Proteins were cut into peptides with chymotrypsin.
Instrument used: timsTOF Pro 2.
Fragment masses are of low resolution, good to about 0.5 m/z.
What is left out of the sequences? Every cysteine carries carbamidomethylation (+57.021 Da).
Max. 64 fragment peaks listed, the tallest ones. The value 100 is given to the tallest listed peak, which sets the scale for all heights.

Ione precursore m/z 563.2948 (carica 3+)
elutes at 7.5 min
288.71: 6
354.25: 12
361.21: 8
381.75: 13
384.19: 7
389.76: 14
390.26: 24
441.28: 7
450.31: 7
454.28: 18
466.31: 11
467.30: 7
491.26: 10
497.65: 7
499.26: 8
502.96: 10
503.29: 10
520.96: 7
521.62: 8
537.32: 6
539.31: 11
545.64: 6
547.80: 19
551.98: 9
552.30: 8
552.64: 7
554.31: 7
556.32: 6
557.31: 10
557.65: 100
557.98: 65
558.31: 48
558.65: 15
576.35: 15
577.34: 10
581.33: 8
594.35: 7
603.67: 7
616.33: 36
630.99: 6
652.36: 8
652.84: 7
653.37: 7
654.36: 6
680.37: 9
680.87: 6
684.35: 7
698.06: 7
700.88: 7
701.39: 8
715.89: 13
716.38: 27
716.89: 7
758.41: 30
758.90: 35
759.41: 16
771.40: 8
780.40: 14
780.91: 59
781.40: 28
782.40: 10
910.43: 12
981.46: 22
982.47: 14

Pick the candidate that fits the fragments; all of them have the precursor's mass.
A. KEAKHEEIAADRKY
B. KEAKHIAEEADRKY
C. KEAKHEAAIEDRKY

B
Compare the matched b and y ions: 10 for A, 17 for B and 9 for C.

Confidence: high
Identified fragments: {"precursor-H2O³⁺": 557.65, "y10²⁺": 616.33, "y6": 781.40, "y8": 981.46, "y9²⁺": 547.80, "b5-H2O": 576.35, "y8+i": 982.47, "b7²⁺": 389.76, "y13²⁺": 780.40, "y12²⁺": 715.89, "b6²⁺": 354.25, "y7": 910.43, "y3": 466.31, "y6+i": 782.40, "y8²⁺": 491.26, "y11²⁺": 680.37, "y5": 652.36, "y13-H2O²⁺": 771.40, "y4": 581.33, "b10²⁺": 554.31, "b5": 594.35}